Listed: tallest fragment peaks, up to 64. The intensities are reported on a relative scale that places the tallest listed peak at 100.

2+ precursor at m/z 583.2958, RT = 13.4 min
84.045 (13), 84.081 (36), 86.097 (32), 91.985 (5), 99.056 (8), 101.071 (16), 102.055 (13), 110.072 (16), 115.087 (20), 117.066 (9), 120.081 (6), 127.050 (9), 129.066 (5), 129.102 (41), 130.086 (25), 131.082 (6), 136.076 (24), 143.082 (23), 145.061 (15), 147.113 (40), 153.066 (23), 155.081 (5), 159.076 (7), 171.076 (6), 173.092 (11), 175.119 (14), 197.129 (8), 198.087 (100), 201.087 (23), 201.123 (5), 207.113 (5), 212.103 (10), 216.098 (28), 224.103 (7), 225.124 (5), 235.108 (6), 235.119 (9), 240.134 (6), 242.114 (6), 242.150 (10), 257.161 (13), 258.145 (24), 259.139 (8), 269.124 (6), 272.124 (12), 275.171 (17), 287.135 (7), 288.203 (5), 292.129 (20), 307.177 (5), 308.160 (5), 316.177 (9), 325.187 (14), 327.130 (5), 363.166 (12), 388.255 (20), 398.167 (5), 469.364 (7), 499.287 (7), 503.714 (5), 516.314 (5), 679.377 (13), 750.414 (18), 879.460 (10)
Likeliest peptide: GSAAEAYQLQK (99%)
PTMs: none
Elemental formula: C50H80N14O18
Theoretical neutral mass: 1164.5775 Da
Matched intensity: 78%
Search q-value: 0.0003
Neutral mass: 1164.577 Da
Matched peaks: 84.05 -> imm. E-H2O, 84.08 -> imm. K-NH3, 86.10 -> imm. L/I, 101.07 -> imm. Q, 102.06 -> imm. E, 115.09 -> internal AA-CO, 117.07 -> a2, 127.05 -> b2-H2O, 129.10 -> y1-H2O, 130.09 -> y1-NH3, 131.08 -> internal SA-CO, 136.08 -> imm. Y, 143.08 -> internal AA, 145.06 -> b2, 147.11 -> y1, 159.08 -> internal SA, 173.09 -> internal AE-CO, 198.09 -> b3-H2O, 201.09 -> internal AE, 207.11 -> internal AY-CO, 216.10 -> b3, 235.11 -> internal AY, 242.15 -> internal QL, 257.16 -> y2-H2O, 258.15 -> y2-NH3, 259.14 -> a4, 269.12 -> b4-H2O, 272.12 -> internal AAE, 275.17 -> y2, 287.14 -> b4, 292.13 -> internal YQ, 363.17 -> internal AYQ, 388.26 -> y3, 398.17 -> b5-H2O, 499.29 -> y4-NH3, 516.31 -> y4, 679.38 -> y5, 750.41 -> y6, 879.46 -> y7

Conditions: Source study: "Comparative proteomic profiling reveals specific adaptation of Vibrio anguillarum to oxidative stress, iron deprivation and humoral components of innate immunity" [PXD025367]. The sample analysed here came from Vibrio anguillarum. Protease: trypsin. How were the spectra acquired? On Q Exactive, using HCD.